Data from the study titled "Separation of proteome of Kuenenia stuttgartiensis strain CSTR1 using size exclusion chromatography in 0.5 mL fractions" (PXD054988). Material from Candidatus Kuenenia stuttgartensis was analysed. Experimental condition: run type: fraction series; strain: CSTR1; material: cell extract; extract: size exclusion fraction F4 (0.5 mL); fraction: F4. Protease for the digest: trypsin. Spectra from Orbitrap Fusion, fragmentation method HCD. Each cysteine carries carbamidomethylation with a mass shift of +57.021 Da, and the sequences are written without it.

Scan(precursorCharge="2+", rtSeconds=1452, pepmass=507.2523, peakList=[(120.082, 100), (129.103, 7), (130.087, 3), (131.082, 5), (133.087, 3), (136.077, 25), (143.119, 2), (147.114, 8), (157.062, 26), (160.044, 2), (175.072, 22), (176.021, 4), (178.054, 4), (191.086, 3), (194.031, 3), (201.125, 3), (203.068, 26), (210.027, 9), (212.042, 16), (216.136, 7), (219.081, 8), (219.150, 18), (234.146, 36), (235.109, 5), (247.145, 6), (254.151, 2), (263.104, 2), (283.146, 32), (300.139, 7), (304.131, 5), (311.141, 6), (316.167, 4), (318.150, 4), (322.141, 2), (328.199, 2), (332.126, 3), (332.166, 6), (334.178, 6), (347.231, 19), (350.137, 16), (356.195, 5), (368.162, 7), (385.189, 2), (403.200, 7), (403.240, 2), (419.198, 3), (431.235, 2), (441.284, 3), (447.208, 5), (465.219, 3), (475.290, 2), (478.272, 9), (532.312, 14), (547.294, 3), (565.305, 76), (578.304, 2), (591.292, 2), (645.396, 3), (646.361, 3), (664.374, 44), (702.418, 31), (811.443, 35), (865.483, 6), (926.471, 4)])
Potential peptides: {"SDFVSMISK": 0.99}
Monoisotopic mass: 1012.4899 Da; Backbone bonds with an ion: 8 of 8; Neutral mass: 1012.490 Da; Residues the ladder does not order: none
Labelled peaks: 120.08 is imm. F; 129.10 is y_1-H2O; 130.09 is y_1-NH3; 147.11 is y_1; 175.07 is a_2; 191.09 is internal SM-CO; 201.13 is internal IS; 203.07 is b_2; 216.14 is y_2-H2O; 219.08 is internal SM; 219.15 is internal FV-CO; 234.15 is y_2; 235.11 is internal DF-CO; 247.15 is internal FV; 263.10 is internal DF; 300.14 is internal VSM-H2O; 316.17 is internal FVS-H2O; 318.15 is internal VSM; 322.14 is a_3; 332.13 is b_3-H2O; 332.17 is internal SMI; 334.18 is internal FVS; 347.23 is y_3; 350.14 is b_3; 419.20 is internal SMIS; 431.24 is internal VSMI; 465.22 is internal FVSM; 478.27 is y_4; 547.29 is y_5-H2O; 565.31 is y_5; 646.36 is y_6-H2O; 664.37 is y_6; 811.44 is y_7; 926.47 is y_8